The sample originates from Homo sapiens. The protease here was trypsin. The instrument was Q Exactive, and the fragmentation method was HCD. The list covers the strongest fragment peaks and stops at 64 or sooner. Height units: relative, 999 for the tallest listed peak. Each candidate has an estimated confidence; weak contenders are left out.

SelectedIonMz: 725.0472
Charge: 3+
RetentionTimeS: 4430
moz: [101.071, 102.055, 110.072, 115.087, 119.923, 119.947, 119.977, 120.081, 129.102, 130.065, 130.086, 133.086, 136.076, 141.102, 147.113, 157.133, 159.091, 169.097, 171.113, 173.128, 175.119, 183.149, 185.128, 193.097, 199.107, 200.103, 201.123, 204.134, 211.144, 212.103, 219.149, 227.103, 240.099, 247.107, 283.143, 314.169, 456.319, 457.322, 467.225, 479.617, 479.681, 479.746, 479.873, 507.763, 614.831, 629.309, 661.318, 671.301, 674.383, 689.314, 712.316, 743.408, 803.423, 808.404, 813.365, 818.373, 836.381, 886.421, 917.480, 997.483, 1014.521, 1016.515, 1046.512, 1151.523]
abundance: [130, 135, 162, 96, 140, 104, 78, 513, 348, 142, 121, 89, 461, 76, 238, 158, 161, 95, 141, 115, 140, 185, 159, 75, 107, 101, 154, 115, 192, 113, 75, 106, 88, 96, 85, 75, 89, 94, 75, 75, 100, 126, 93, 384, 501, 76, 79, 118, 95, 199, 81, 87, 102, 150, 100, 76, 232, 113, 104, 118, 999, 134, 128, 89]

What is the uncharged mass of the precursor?
The neutral mass is 2172.120 Da, from (m/z − 1.00728) × 3.

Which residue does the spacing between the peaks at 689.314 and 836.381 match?
Observed 147.067, residue mass 147.068, matched to phenylalanine (F).

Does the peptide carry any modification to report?
Modifications to report: none.

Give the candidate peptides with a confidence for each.
TPEDFVFPLLPNEELREK - 0.99

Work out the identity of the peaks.
ion	m/z
immonium E	102.06
immonium F	120.08
y(1)-H2O	129.10
y(1)-NH3	130.09
y(1)	147.11
a(2)	171.11
b(2)	199.11
y(8)^2+	507.76
a(6)	661.32
b(6)-H2O	671.30
y(5)	674.38
b(6)	689.31
y(6)	803.42
b(7)-H2O	818.37
b(7)	836.38
y(8)	1014.52
b(9)	1046.51

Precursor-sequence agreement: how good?
The calculated value is m/z 725.0440, and the resulting error is +4.4 ppm.

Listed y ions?
y1, y5, y6 and y8.